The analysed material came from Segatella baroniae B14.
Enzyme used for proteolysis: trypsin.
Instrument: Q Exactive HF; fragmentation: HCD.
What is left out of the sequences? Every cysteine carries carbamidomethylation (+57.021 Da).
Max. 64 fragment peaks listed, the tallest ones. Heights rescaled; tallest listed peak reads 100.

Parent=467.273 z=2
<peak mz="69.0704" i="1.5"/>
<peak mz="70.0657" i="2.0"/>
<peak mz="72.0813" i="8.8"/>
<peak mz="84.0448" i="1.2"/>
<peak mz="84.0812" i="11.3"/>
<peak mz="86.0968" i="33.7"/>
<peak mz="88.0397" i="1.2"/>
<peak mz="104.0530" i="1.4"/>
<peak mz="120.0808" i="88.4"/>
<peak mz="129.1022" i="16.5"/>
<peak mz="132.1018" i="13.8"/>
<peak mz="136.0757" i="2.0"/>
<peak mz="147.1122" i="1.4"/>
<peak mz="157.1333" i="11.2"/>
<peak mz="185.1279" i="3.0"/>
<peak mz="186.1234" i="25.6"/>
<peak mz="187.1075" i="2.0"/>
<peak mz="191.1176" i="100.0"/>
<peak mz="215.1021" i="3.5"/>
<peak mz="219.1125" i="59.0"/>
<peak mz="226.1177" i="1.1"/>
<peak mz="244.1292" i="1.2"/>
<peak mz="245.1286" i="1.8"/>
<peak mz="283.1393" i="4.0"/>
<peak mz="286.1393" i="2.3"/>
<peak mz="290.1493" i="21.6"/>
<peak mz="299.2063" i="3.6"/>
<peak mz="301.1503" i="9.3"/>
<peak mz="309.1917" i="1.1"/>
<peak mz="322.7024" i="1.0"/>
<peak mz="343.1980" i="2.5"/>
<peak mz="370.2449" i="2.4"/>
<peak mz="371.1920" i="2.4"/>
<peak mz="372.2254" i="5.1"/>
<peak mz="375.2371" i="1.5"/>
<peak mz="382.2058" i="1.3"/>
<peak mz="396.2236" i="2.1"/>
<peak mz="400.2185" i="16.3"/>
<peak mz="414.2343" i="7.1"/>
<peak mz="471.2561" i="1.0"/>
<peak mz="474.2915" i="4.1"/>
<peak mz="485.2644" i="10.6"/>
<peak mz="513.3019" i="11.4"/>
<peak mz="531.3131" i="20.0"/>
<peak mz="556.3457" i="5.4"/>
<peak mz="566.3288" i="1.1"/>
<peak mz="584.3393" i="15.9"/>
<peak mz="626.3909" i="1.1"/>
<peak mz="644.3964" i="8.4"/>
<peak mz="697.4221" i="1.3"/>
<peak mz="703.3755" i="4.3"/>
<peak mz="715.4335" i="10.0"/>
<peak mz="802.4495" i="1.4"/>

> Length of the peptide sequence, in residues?
A total of 9 residues.

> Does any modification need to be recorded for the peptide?
No, nothing to report.

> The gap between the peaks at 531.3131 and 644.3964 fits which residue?
They sit 113.0833 apart, and that matches leucine or isoleucine (L/I) (residue mass 113.0841).

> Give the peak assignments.
132.10 (y1 +I), 474.29 (y4 +KDV), 531.31 (y5 +G), 644.40 (y6 +I), 322.70 (y6++), 715.43 (y7 +A), 219.11 (b2 +AF), 290.15 (b3 +A), 703.38 (b7), 802.45 (b8 +V), 513.30 (y5-H2O), 626.39 (y6-H2O), 697.42 (y7-H2O), 191.12 (a2), 157.13 (int AI-CO), 185.13 (int AI), 186.12 (int GK), 187.11 (int DV-CO), 215.10 (int DV), 244.13 (int KD), 299.21 (int IGK), 301.15 (int GKD), 343.20 (int KDV), 370.24 (int AIGK), 400.22 (int GKDV), 414.23 (int IGKD), 72.08 (Imm-V), 84.08 (Imm-K-NH3), 86.10 (Imm-L/I), 88.04 (Imm-D), 120.08 (Imm-F)

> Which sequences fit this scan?
AFAIGKDVI (99%)